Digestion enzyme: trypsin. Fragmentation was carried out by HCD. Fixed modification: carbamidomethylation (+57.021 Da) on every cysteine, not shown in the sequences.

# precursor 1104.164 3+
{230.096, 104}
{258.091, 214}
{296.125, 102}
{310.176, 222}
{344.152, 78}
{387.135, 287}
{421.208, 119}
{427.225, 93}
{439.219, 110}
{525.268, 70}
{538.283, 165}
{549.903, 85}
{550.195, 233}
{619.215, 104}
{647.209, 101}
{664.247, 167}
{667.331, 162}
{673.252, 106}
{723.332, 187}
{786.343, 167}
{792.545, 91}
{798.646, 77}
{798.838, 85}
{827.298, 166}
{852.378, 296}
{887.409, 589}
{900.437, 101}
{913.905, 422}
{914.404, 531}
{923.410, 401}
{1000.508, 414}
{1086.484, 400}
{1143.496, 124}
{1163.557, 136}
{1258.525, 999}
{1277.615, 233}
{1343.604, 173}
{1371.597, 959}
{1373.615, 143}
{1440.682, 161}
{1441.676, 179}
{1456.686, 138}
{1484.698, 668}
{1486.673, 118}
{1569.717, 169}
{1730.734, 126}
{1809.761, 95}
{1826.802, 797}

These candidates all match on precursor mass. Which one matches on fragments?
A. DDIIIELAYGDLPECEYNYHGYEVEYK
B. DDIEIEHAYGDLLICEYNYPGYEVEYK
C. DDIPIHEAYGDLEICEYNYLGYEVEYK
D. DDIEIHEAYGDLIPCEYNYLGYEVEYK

D, namely DDIEIHEAYGDLIPCEYNYLGYEVEYK.

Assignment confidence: 99%
Labelled peaks:
1258.53 → b11
1371.60 → b12
1826.80 → y14
1484.70 → b13
887.41 → y7
914.40 → y14^2+ isotope
913.91 → y14^2+
1000.51 → y8
923.41 → b8
1086.48 → b9
852.38 → b7
387.14 → int(PCE)
1277.62 → y10
550.20 → int(PCEY)
310.18 → y2
258.09 → int(PC)
723.33 → b6
1441.68 → y11 isotope
1569.72 → y12
538.28 → y4
667.33 → y5
1440.68 → y11
1163.56 → y9
1143.50 → b10
421.21 → y3-H2O
439.22 → y3
230.10 → int(PC-CO)
1809.76 → y14-NH3